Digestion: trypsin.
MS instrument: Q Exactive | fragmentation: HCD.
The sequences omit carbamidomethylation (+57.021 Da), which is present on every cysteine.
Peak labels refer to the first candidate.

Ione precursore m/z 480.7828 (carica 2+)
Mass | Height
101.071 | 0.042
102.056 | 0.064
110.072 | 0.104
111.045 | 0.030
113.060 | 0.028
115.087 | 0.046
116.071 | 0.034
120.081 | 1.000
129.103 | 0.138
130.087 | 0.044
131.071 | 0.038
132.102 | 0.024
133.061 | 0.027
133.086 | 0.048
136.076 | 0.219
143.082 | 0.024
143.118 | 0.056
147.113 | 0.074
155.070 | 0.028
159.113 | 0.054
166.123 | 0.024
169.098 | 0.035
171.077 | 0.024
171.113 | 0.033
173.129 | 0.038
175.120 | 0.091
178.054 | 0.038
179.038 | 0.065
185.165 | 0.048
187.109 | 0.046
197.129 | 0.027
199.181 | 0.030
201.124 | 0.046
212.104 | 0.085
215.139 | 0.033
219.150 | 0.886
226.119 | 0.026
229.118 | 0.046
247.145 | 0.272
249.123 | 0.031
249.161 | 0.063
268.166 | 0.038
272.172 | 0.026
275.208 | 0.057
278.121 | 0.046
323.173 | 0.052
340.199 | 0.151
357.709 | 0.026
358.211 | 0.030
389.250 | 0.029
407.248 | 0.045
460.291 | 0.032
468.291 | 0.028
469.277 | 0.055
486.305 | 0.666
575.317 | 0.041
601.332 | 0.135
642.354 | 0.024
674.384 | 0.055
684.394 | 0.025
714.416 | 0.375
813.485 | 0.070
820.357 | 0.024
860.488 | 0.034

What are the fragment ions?
Imm-F 120.081, y1-H2O 129.103, y1-NH3 130.087, y1 147.113, ID-CO internal 201.124, PN internal 212.104, a2 219.150, ID internal 229.118, b2 247.145, y2 275.208, PNK internal 340.199, y6++ 357.709, y3 389.250, y7++ 407.248, y4-H2O 468.291, y4-NH3 469.277, y4 486.305, y5 601.332, y6 714.416, y7 813.485

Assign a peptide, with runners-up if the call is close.
FVIDPNKK
Reliability: firm
Lower-ranked matches: none found